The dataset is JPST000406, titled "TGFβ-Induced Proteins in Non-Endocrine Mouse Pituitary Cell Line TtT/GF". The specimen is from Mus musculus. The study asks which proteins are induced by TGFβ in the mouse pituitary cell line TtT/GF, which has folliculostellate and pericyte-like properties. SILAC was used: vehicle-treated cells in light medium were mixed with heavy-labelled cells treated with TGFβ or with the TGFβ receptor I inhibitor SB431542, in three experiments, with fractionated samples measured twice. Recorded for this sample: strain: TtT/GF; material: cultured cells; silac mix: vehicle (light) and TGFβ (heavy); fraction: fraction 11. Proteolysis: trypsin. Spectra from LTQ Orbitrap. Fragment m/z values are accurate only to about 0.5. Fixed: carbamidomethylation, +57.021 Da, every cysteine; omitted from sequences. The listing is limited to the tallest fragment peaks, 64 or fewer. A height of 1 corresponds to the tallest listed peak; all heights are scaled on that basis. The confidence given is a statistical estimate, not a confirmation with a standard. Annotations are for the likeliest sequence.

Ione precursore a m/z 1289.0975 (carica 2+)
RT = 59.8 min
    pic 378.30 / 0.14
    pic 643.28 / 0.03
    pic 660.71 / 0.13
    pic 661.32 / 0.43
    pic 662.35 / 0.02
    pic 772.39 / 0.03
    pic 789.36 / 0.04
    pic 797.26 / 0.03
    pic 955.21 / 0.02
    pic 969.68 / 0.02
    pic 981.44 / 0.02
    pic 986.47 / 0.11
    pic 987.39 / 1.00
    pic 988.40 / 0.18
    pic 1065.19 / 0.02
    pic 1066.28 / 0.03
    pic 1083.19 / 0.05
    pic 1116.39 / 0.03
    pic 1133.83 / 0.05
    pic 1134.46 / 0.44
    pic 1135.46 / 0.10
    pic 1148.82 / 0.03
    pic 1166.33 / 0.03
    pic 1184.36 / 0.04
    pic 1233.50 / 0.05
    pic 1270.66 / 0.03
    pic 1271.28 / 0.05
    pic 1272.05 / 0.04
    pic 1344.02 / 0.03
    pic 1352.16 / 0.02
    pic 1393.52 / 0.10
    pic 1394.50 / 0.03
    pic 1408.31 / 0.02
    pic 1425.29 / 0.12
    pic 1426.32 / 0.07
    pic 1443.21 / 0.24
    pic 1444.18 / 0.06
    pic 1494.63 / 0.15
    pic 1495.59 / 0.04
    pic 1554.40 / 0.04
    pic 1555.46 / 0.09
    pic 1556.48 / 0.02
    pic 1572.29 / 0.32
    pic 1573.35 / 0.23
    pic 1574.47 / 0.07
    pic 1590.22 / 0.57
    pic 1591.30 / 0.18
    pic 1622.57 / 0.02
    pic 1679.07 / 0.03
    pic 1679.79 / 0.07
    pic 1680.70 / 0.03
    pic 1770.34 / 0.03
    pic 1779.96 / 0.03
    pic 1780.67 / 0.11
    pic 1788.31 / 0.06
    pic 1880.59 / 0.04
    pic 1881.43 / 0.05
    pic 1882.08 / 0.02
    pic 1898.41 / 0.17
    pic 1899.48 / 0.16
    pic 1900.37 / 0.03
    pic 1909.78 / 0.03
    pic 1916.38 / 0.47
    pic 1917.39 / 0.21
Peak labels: 378.30 [y3 +PQK[Label:13C(6)]] | 661.32 [y6 +PSV] | 789.36 [y7 +Q] | 987.39 [y9 +PT] | 1134.46 [y10 +F] | 1233.50 [y11 +V] | 1393.52 [y12 +C] | 1494.63 [y13 +T] | 1622.57 [y14 +Q] | 1679.79 [y15 +G] | 1780.67 [y16 +T] | 1909.78 [y17 +E] | 797.26 [b6] | 955.21 [b8 +TG] | 1083.19 [b9 +Q] | 1184.36 [b10 +T] | 1443.21 [b12 +CV] | 1590.22 [b13 +F] | 1916.38 [b16 +PTQ] | 643.28 [y6-H2O] | 772.39 [y7-NH3] | 1116.39 [y10-H2O] | 1065.19 [b9-H2O] | 1066.28 [b9-NH3] | 1166.33 [b10-H2O] | 1425.29 [b12-H2O] | 1572.29 [b13-H2O] | 1898.41 [b16-H2O] | 662.35 [y6 M+1] | 988.40 [y9 M+1] | 1135.46 [y10 M+1] | 1394.50 [y12 M+1] | 1444.18 [b12 M+1] | 1495.59 [y13 M+1] | 1573.35 [b13-H2O M+1] | 1591.30 [b13 M+1] | 1680.70 [y15 M+1] | 1899.48 [b16-H2O M+1] | 1917.39 [b16 M+1]
ID: VYCNMETGQTCVFPTQPSVPQK[Label:13C(6)]
Certainty: 99%
Modifications: a heavy SILAC label on K22 | Precursor mass error: -0.0 ppm | Protein's organism: Mus musculus | Measured neutral mass: 2576.180 Da